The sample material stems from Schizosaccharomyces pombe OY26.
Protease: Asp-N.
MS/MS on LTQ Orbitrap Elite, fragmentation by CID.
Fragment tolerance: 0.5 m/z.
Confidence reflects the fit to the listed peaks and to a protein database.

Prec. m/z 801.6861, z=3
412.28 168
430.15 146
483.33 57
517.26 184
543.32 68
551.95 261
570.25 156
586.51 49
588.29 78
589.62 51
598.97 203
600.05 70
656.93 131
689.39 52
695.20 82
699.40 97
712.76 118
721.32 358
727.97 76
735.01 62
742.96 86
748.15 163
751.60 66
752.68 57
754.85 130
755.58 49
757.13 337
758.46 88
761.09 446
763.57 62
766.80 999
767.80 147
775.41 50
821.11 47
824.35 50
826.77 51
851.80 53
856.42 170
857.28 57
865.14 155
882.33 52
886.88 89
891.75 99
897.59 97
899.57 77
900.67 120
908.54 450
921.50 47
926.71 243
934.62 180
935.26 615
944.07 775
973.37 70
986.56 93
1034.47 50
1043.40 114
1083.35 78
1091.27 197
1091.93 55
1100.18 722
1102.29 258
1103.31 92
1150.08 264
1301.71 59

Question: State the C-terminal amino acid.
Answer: S = serine.

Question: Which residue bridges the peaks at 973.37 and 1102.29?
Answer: Between the peaks lies a gap of 128.92, matching glutamate (E), for which the residue mass is 129.04.

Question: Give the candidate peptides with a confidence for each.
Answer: DENEKNENEPIEASESAPTNVS - 0.99

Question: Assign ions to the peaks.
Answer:
* 944.07 = b17++
* 1100.18 = b20++
* 935.26 = b17-H2O++ or b17-NH3++
* 908.54 = b16++
* 721.32 = b12++
* 757.13 = b13++
* 551.95 = b9++
* 1102.29 = b9+
* 517.26 = y5+
* 570.25 = y6-H2O+
* 865.14 = b15++
* 430.15 = b7++
* 656.93 = b11++
* 1043.40 = b19++
* 1103.31 = b9+ iso1
* 588.29 = y6+
* 973.37 = b8+
* 1301.71 = y13+

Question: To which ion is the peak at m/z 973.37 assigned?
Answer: Ion: b8+. m/z: 973.37. Corresponds to the first 8 residues (DENEKNEN), charge 1+.